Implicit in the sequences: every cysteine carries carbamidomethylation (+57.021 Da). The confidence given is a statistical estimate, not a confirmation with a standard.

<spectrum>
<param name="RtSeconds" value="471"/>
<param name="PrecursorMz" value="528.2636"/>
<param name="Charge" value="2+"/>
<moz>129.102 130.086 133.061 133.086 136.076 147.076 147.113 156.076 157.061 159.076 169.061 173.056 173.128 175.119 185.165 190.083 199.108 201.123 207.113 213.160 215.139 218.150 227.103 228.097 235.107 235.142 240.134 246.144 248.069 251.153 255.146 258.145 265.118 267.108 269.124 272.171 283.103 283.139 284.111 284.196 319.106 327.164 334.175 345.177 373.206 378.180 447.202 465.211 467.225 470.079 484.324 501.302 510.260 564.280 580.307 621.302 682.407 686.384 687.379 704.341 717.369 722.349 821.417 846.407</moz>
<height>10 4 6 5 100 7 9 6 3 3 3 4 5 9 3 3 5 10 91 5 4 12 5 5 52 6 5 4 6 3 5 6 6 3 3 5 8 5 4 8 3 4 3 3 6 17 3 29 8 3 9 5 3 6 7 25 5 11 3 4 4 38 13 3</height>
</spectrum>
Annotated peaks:
* 136.076 = imm. Y
* 207.113 = a2
* 235.107 = b2
* 722.349 = y7
* 465.211 = y4
* 621.302 = y6
* 378.180 = y3
* 821.417 = y8
* 218.150 = y2
* 129.102 = y1-H2O
* 201.123 = y2-NH3
* 147.113 = y1
* 258.145 = int(VTG)
* 564.280 = y5
* 248.069 = int(SC)
* 240.134 = int(VTG-H2O)
* 130.086 = y1-NH3
* 704.341 = y7-H2O
* 319.106 = int(SCA)
* 159.076 = int(TG)
* 334.175 = b3
* 345.177 = int(TGVS)
* 447.202 = y4-H2O
Matches: {"AYVTGVSCAK": "near certain"}
Modifications: only the fixed ones
Formula: C45H74N12O15S
Precursor mass error: +0.9 ppm
Explained intensity: 68%
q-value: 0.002
Measured neutral mass: 1054.513 Da
Termini: one end was not made by the enzyme
Residues whose order the peaks leave open: A1-Y2

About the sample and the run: Sampled organism(s): Arabidopsis thaliana. The sample: material: recombinant GST-RCD1 protein; treatment: in vitro kinase assay with GST-PPK4; extract: TiO2 phosphopeptide enrichment. The digestion used trypsin. The fragmentation method was HCD, and the measurements were made on Q Exactive HF.